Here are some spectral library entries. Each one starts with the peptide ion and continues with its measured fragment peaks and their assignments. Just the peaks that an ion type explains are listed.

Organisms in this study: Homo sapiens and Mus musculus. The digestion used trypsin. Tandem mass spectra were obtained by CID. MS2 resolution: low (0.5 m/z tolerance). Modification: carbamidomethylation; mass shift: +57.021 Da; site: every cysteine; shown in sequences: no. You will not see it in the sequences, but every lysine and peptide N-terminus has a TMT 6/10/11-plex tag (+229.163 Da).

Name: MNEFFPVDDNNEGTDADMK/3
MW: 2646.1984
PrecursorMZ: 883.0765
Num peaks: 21
376.2 21 y1
507.2 23 y2
622.2 25 y3
623.2 9 y3 iso1
693.5 9 y4
751.3 21 b4
777.2 30 y12++ or b11++
808.4 9 y5
826.9 7 y13++
832.3 15 b12-H2O++
841.6 53 b12++
875.3 13 y14++
898.4 100 b5
899.5 55 b5 iso1
948.5 10 y7-H2O
966.5 22 y7
1094.6 15 b7
1095.5 28 y8
1096.6 7 y8 iso1
1136.9 14 b18++
1209.4 9 y9 or b8
Est. probability: 99%

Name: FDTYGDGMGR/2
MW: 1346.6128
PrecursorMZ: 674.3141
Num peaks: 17
377.1 8 b1
420.1 100 y4
421.1 9 y4 iso1
492.1 50 b2
493.3 5 b2 iso1
592.1 3 y6
665.4 29 precursor-H2O++
756.3 8 b4
856.3 43 y8
857.2 8 y8 iso1
971.3 10 y9
985.4 7 b7
986.4 2 b7 iso1
1116.4 6 b8
1117.5 2 b8 iso1
1173.4 7 b9
1174.4 2 b9 iso1
Est. probability: 99%

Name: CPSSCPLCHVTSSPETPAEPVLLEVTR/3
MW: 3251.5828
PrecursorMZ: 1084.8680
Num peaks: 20
665.1 95 b9++
730.4 22 y6
765.0 55 b11++
821.2 36 b5
822.2 18 b5 iso1
842.9 76 b13-H2O++
851.9 18 b13++
926.6 43 y8
965.0 44 b15++
1015.6 25 b16++
1031.6 25 y19++
1111.5 33 y20++
1164.4 50 b19++
1191.3 27 b8
1223.5 100 y11
1224.4 68 y11 iso1
1432.7 40 y26++
1724.6 22 y16
1826.0 58 y17
1827.0 26 y17 iso1
Est. probability: 99%